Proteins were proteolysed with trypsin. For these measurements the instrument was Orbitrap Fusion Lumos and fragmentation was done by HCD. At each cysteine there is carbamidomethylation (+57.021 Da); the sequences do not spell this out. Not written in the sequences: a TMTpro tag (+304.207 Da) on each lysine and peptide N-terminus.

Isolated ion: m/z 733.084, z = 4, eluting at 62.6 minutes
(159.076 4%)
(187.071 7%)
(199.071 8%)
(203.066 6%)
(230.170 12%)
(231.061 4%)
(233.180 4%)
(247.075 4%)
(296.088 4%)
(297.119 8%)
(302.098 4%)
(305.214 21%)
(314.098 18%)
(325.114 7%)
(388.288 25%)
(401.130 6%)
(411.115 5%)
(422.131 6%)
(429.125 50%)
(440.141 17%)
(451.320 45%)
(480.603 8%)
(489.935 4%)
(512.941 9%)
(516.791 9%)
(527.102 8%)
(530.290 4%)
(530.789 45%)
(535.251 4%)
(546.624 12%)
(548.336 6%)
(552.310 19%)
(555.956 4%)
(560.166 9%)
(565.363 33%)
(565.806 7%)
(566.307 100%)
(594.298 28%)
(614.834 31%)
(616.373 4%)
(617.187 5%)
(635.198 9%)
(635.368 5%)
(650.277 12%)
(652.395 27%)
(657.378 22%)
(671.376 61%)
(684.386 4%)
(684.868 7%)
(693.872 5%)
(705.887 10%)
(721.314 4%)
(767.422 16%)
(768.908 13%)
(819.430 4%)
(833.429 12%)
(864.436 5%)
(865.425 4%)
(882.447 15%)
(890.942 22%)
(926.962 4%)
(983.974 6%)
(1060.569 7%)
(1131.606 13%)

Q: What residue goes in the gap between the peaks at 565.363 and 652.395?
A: The distance between the peaks is 87.032, which fits the residue mass of serine (S), 87.032.

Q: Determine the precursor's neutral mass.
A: 2928.307 Da [(m/z − 1.00728) × 4].

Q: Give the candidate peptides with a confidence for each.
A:
1. TARPNSEAPLS[+79.9663]GS[+79.9663]EDADDSNK - very strong, 99%

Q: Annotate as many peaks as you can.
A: 159.076 = int. DA-CO | 187.071 = int. DA | 203.066 = int. DS | 231.061 = int. DD | 302.098 = int. DAD | 305.214 = whole tag | 451.320 = y1 | 530.789 = b7++ | 548.336 = y2-NH3 | 565.363 = y2 | 566.307 = b8++ | 614.834 = b9++ | 616.373 = b3-NH3 | 635.368 = y3-NH3 | 652.395 = y3 | 671.376 = b10++ | 705.887 = b11-H3PO4++ | 767.422 = y4 | 864.436 = y5-H2O | 865.425 = y5-NH3 | 882.447 = y5 | 1060.569 = b7 | 1131.606 = b8

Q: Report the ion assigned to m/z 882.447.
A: mz=882.447; ion=y5; description=the last 5 residues (DDSNK), charge 1+